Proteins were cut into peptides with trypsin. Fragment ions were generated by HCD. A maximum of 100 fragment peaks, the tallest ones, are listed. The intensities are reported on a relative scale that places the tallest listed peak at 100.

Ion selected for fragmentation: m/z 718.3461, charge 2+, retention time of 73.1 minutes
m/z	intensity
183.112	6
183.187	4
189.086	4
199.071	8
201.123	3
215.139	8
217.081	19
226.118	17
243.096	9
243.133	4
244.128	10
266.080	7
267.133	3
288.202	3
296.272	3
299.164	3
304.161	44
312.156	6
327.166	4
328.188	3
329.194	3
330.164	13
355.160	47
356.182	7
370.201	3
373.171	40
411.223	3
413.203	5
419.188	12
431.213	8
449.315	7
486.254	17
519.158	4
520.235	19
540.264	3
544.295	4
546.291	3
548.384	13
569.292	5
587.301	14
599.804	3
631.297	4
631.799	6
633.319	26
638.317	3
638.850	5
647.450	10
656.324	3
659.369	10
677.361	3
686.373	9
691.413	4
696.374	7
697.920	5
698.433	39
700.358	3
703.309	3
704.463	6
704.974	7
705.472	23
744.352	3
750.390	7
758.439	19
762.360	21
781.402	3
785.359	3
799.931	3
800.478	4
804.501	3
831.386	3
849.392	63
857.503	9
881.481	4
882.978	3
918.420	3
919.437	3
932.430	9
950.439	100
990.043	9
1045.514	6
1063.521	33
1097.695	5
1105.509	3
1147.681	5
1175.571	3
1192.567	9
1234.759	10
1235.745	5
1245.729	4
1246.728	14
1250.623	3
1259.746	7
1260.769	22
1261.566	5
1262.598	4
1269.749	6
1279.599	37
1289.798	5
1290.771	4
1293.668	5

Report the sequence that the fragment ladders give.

The neutral mass is 1434.678 Da for the 2+ precursor at m/z 718.3461.

The y series goes from the C-terminus, and its starting value is water plus a proton (19.018):
y2 304.161: +285.143 = a gap consistent with E + R, or V + W
y3 419.188: +115.027 = D
y4 520.235: +101.047 = T
y5 633.319: +113.084 = L/I
y6 762.360: +129.041 = E
y7 849.392: +87.032 = S
y8 950.439: +101.047 = T
y9 1063.521: +113.082 = L/I
y10 1192.567: +129.046 = E
y11 1279.599: +87.032 = S
Difference between MH+ and the last y ion: 156.09 = a gap consistent with R, or G + V

b ladder (N-terminus first), start = proton (1.007):
b2 244.128: +243.121 = a gap consistent with D + K, or G + W, or R + S
b3 373.171: +129.043 = E
b4 486.254: +113.083 = L/I
b5 587.301: +101.047 = T
b? 1261.566: +674.265 = a gap that this step does not resolve
The last b ion falls 156.11 short of MH+ minus water, which corresponds to R

Across the two ladders, b 1261.566 to the complement of y 304.161: 129.03 = E

From these steps alone: <gap 156.09>SELTSELTDER. Each L may be isoleucine.

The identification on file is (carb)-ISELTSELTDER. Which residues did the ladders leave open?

156.09: (carb)-I, 156.090 by calculation
Its calculated mass is 1434.684 Da, and the precursor gives 1434.678.

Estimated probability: 99%
Annotated peaks: y8 = 950.439, y7 = 849.392, b3-H2O = 355.160, y2 = 304.161, b3 = 373.171, y11 = 1279.599, y9 = 1063.521, y5 = 633.319, y6 = 762.360, y4 = 520.235, internal SE = 217.081, b4 = 486.254, b2-H2O = 226.118, b5 = 587.301, internal SEL = 330.164, y3 = 419.188, b2 = 244.128, y10 = 1192.567, y8-H2O = 932.430, internal SE-H2O = 199.071, internal LT = 215.139, internal SELT = 431.213, y9-H2O = 1045.514, internal SEL-H2O = 312.156, y11-H2O^2 M+1 = 631.799, b5-H2O = 569.292, b11 = 1261.566, y11-H2O^2 = 631.297, internal EL = 243.133, internal TS = 189.086, y6-H2O = 744.352, y7-H2O = 831.386, b6-H2O = 656.324, b7-H2O = 785.359